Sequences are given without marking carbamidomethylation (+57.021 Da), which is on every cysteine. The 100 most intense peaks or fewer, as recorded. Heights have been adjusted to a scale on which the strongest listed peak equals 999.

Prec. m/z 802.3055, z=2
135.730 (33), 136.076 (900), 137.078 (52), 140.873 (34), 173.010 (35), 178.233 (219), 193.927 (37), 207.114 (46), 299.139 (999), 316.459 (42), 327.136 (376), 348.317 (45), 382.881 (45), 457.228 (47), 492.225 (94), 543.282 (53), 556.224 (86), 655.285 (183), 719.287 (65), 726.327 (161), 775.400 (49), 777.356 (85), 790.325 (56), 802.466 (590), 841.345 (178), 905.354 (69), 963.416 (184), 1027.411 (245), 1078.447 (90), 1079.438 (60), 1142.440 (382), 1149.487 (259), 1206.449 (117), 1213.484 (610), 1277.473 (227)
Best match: YYADGEDAYSM(+15.99)M(+15.99)R
Reliability: 99%
Alternative assignments: none
Mods: oxidation on M11 and oxidation on M12 | Formula: C67H94N16O26S2 | Cleavages seen: 6 of 12 | Residues the ladder does not order: D4-E6, S10-R13
Fragment assignments: 556.224 (y4); 719.287 (y5 +Y); 790.325 (y6 +A); 905.354 (y7 +D); 1206.449 (y10 +DGE); 1277.473 (y11 +A); 327.136 (b2 +YY); 492.225 (y4-CH4SO); 655.285 (y5-CH4SO); 726.327 (y6-CH4SO); 1142.440 (y10-CH4SO); 1213.484 (y11-CH4SO); 299.139 (a2); 136.076 (Y immonium); 137.078 (Y immonium isotope)

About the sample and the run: Species in the dataset: Spodoptera frugiperda and Trichoplusia ni. Sample conditions: strain: High Five; material: cells; extract: tryptic peptides, high pH reversed-phase prefractionated; method: MaxQuant Andromeda peak list, HCD FTMS. Enzyme used for proteolysis: trypsin. Charge deconvolution was applied to those fragments whose charge was readable.